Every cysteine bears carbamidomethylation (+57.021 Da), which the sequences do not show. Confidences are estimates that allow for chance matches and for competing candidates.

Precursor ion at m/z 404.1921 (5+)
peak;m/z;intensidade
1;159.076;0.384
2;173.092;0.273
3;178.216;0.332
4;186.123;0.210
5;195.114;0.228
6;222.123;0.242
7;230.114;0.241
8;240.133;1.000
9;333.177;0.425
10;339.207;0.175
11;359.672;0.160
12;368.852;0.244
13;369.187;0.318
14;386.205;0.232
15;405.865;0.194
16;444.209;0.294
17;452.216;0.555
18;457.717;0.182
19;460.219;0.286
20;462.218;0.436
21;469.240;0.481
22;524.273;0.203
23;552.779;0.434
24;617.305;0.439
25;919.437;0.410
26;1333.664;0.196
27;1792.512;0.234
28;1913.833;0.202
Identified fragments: 333.177 (y3), 462.218 (y4), 919.437 (y8), 460.219 (y8^2), 524.273 (y9^2), 552.779 (y10^2), 368.852 (y10^3), 617.305 (y11^2), 444.209 (y4-H2O), 240.133 (b2-H2O), 452.216 (b4-H2O), 186.123 (internal GK), 386.205 (internal AEGK), 469.240 (internal KPDQ), 369.187 (y10^3 13C)
Shortlist:
1) EKPDQDAEGKAEEKEGEK 90%
Modifications: none
Theoretical neutral mass: 2015.9284 Da
Intensity explained: 66%
Backbone bonds with an ion: 6 of 17
Source protein: Brain acid soluble protein 1 (BASP1, P80723)
Location: 56-73
Organism: Homo sapiens
Neutral mass: 2015.924 Da

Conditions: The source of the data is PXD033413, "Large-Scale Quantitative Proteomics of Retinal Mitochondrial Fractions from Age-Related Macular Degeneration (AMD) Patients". The sample analysed here came from Homo sapiens. The proteins underwent trypsin digestion. Run on Orbitrap Fusion Lumos.